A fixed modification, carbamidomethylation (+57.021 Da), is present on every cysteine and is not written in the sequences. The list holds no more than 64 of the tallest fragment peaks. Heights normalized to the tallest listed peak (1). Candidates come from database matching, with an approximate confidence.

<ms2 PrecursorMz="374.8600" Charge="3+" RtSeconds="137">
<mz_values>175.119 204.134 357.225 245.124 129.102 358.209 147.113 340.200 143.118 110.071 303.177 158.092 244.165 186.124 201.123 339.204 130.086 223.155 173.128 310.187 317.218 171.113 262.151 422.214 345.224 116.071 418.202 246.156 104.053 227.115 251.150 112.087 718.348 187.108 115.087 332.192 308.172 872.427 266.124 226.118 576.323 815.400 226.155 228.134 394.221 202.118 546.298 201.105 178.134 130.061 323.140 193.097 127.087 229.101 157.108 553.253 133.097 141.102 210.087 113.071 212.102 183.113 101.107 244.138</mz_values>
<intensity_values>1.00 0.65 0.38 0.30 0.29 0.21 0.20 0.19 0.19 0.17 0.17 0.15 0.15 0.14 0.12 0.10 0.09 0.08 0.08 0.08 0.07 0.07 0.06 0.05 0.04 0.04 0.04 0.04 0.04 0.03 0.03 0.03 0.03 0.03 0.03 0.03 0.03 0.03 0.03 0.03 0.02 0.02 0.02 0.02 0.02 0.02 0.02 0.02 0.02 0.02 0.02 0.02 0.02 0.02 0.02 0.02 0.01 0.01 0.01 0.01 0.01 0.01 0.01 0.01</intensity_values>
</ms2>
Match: HIGPGDKDQR (prob. 99%)
Calculated monoisotopic mass: 1121.5578 Da
Error: +0.4 ppm
Cleavages seen: 7 of 9
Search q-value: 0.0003
Precursor neutral mass: 1121.558 Da
Fragment annotation: 175.12 [y1], 303.18 [y2], 418.20 [y3], 546.30 [y4], 718.35 [y6], 815.40 [y7], 872.43 [y8], 251.15 [b2], 308.17 [b3], 157.11 [y1-H2O], 158.09 [y1-NH3], 223.16 [a2], 212.10 [GPG internal], 101.11 [immonium K], 110.07 [immonium H], 112.09 [immonium R-NH3]

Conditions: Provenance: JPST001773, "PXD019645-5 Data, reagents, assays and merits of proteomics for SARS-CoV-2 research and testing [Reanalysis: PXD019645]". The peptides come from proteins digested with trypsin. Recorded on Orbitrap Fusion Lumos.